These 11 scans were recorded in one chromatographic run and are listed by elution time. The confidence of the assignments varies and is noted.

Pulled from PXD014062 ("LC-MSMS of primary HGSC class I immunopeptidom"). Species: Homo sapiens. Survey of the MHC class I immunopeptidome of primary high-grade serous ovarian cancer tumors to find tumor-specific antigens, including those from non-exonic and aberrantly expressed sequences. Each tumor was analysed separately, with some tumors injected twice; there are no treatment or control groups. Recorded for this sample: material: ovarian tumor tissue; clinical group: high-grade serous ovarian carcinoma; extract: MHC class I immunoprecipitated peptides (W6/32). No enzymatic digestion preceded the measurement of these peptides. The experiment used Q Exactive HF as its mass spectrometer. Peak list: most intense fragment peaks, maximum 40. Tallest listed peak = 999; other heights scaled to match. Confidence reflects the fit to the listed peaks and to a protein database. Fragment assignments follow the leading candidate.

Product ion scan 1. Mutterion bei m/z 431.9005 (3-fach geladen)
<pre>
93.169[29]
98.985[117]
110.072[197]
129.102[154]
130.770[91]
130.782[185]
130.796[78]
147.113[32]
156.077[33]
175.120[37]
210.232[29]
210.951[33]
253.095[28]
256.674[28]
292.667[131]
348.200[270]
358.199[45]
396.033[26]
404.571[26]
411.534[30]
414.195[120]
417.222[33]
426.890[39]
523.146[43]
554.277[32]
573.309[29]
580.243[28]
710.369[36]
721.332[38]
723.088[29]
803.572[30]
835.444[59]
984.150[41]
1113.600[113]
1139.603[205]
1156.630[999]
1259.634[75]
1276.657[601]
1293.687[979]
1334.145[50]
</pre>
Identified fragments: no assignments
Suggested sequence: unknown

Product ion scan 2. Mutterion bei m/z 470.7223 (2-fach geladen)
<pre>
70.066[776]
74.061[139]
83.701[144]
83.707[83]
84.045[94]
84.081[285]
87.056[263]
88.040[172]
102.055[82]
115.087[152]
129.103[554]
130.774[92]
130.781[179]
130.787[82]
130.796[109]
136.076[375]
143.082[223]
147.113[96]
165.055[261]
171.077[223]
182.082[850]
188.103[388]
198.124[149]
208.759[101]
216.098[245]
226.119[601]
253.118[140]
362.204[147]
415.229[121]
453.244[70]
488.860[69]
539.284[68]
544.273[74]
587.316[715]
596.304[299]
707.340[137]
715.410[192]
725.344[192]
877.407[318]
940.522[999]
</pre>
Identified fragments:
182.08,y1+ +Y
253.12,y2+ +A
539.28,y5+ +KGT
596.30,y6+ +G
725.34,y7+ +E
216.10,b2+ +NT
707.34,y7-H2O+
87.06,a1+
188.10,a2+
74.06,imm T
84.05,imm E-H2O
84.08,imm K-NH3
102.06,imm E
136.08,imm Y
Suggested sequence: NTEGKGTAY (0.95)
Mods: none; Molecular formula: C39H61N11O16; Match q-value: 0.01; Protein: Receptor-interacting serine/threonine-protein kinase 1 (RIPK1, Q13546); Residues: 431-439; Species: Homo sapiens; Residues whose order the peaks leave open: N1-T2, K5-T7

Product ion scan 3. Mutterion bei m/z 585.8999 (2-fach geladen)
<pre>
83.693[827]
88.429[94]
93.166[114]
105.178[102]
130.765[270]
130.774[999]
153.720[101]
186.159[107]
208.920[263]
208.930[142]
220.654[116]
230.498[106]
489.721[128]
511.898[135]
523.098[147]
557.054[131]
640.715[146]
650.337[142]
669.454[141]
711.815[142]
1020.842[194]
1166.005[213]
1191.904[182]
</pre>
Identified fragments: no assignments
Suggested sequence: no peptide assigned

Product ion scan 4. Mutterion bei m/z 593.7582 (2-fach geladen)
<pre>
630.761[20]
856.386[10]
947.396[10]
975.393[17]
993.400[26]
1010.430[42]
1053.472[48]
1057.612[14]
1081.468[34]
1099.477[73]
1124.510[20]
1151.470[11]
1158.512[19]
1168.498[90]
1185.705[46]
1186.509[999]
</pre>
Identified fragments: no assignments
Suggested sequence: unidentified

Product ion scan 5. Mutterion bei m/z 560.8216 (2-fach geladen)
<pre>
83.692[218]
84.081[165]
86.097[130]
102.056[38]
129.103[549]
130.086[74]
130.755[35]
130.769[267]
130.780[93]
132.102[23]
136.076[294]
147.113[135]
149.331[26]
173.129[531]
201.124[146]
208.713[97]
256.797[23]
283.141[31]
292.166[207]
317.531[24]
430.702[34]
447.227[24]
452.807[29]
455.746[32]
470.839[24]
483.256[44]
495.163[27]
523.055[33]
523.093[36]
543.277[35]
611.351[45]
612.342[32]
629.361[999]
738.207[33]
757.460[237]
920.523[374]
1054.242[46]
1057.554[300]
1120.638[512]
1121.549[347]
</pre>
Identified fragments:
147.11,y1+ +K
629.36,y5+
757.46,y6+ +K
920.52,y7+ +Y
201.12,b2+ +TV
129.10,y1-H2O+
130.09,y1-NH3+
483.26,y4-H2O+
611.35,y5-H2O+
612.34,y5-NH3+
173.13,a2+
1120.64,p+
292.17,int(YK)
84.08,imm K-NH3
102.06,imm E
136.08,imm Y
Suggested sequence: TVYKKPQEK (0.95)
Mods: none; Molecular formula: C51H85N13O15; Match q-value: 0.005; Protein: E3 ubiquitin-protein ligase MSL2 (MSL2, Q9HCI7); Residues: 451-459; Species: Homo sapiens; Residues whose order the peaks leave open: T1-V2, K5-E8

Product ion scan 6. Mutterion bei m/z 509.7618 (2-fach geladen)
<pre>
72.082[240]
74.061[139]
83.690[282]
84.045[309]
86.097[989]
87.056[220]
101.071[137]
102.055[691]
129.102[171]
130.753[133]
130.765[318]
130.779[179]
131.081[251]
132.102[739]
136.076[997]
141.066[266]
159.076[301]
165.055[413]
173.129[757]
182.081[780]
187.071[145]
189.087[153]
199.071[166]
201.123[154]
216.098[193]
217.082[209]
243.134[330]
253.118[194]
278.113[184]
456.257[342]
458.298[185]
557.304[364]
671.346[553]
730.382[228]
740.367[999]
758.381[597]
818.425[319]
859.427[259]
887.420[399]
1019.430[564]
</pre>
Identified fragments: no assignments
Suggested sequence: none found

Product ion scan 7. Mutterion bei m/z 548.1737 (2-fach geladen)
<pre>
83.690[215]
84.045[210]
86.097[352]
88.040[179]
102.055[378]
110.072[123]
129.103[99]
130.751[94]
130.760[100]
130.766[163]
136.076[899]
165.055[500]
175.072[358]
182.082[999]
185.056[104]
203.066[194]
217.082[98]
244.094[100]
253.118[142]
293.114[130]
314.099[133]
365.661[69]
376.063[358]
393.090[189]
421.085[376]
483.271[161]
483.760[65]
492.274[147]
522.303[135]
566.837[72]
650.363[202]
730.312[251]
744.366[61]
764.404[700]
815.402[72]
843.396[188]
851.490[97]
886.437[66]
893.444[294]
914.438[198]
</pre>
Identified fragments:
182.08,y1+ +Y
217.08,b2+ +SE
293.11,y2-H2O+
84.05,imm E-H2O
102.06,imm E
136.08,imm Y
Suggested sequence: SECCCASTEY (0.60); alternatively other (0.40)

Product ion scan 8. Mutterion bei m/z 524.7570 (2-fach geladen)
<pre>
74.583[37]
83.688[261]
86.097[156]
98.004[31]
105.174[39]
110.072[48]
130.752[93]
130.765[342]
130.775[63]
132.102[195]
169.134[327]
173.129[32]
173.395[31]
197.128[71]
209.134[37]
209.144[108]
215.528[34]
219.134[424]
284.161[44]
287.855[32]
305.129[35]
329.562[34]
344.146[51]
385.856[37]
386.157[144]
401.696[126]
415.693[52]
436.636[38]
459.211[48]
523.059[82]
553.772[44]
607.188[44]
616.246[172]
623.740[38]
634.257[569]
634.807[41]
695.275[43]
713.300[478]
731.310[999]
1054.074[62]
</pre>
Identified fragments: no assignments
Suggested sequence: none found

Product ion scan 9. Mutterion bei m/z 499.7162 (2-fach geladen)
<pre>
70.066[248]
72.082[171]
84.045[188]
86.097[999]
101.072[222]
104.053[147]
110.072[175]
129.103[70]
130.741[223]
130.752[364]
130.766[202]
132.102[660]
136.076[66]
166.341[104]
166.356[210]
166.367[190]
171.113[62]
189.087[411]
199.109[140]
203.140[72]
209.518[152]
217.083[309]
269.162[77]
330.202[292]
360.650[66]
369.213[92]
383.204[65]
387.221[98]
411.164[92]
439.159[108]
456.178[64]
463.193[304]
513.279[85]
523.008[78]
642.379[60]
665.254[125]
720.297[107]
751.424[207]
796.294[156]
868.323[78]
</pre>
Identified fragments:
132.10,y1+ +L
203.14,y2+ +A
439.16,b4+
665.25,b6+ +PE
796.29,b7+ +M
411.16,a4+
70.07,imm P
84.05,imm E-H2O
86.10,imm L/I
104.05,imm M
110.07,imm H
Suggested sequence: GEDHPEMAL (0.85); alternatively other (0.15)
Mods: none; Molecular formula: C41H63N11O16S; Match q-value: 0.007; Protein: Clustered mitochondria protein homolog (CLUH, O75153); Residues: 1097-1105; Species: Homo sapiens; Residues whose order the peaks leave open: G1-H4, P5-E6

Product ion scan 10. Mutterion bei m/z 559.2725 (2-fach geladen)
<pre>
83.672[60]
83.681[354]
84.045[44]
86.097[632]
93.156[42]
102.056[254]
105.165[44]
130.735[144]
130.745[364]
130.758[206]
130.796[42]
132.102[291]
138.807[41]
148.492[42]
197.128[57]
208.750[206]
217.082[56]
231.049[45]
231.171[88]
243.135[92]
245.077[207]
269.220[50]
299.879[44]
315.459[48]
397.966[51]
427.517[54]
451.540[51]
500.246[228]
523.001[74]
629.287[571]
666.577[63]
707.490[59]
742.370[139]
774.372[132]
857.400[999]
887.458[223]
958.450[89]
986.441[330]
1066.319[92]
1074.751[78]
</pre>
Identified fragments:
132.10,y1+ +I
500.25,b4+
629.29,b5+ +E
742.37,b6+ +I
857.40,b7+ +D
986.44,b8+ +E
243.14,y2-H2O+
958.45,a8+
217.08,int(DE-CO)
245.08,int(DE)
84.05,imm E-H2O
86.10,imm L/I
102.06,imm E
Suggested sequence: REVDEIDEI (0.95)
Mods: none; Molecular formula: C46H76N12O20; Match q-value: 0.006; Protein: Transcription elongation factor A protein-like 9 (TCEAL9, Q9UHQ7); Residues: 72-80; Species: Homo sapiens; Residues whose order the peaks leave open: R1-D4

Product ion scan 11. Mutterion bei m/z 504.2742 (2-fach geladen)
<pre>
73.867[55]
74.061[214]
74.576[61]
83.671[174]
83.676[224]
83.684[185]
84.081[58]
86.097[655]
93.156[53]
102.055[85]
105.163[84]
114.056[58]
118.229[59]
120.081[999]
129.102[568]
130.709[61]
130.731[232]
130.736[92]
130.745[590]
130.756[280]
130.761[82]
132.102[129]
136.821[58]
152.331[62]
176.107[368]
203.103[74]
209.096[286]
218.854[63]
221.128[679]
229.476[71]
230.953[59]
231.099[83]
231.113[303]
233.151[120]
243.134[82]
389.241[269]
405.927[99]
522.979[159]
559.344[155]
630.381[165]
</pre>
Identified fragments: no assignments
Suggested sequence: unknown